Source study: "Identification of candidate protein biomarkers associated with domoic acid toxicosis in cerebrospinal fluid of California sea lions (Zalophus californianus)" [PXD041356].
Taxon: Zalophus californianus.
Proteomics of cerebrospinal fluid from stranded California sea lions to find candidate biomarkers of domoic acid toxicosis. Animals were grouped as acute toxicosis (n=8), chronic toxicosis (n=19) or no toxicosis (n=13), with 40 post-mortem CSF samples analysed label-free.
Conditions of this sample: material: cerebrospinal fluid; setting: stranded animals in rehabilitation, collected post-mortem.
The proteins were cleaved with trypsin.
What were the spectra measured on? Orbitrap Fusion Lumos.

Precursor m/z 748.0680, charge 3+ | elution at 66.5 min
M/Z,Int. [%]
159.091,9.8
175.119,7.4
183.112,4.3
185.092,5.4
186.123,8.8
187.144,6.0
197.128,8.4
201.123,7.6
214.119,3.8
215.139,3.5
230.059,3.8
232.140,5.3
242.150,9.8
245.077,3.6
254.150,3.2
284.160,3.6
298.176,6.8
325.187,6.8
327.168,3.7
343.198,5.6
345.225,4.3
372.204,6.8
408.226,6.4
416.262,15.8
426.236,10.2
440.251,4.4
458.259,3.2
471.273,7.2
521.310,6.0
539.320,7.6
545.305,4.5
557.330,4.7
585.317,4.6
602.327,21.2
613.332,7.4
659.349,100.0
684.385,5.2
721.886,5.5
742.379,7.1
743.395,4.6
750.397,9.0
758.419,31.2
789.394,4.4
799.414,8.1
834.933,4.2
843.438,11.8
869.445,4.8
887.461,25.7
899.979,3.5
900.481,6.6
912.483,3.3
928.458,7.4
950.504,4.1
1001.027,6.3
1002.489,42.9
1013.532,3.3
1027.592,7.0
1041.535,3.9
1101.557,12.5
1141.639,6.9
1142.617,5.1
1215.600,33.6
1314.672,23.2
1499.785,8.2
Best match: AAVTTLWGKVNVDEVGGEALGR (99%)
PTMs: none
Chemical formula: C98H160N28O32
Theoretical neutral mass: 2241.1753 Da
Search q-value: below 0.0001
Precursor neutral mass: 2241.182 Da
Ions assigned: 659.35 y_7, 1002.49 y_10, 1215.60 y_12, 758.42 y_8, 887.46 y_9, 1314.67 y_13, 602.33 y_6, 416.26 y_4, 1101.56 y_11, 843.44 y_16^2+, 426.24 b_5-H2O, 242.15 b_3, 159.09 imm W, 750.40 y_15^2+, 186.12 internal GK, 197.13 internal TL-H2O, 1499.79 y_15, 539.32 b_6-H2O, 201.12 internal VT, 175.12 y_1, 471.27 internal WGKV, 1027.59 b_10, 1141.64 b_11, 372.20 internal WGK, 325.19 b_4-H2O, 900.48 y_17^2+ M+1, 1001.03 y_19^2+, 187.14 internal TL-CO, 343.20 b_4, 721.89 y_14^2+, 232.14 y_2, 869.45 y_9-H2O, 557.33 b_6, 545.31 y_5, 345.23 y_3, 183.11 internal VT-H2O, 950.50 y_18^2+, 214.12 internal VN, 245.08 internal DE, 215.14 internal TL, 899.98 y_17^2+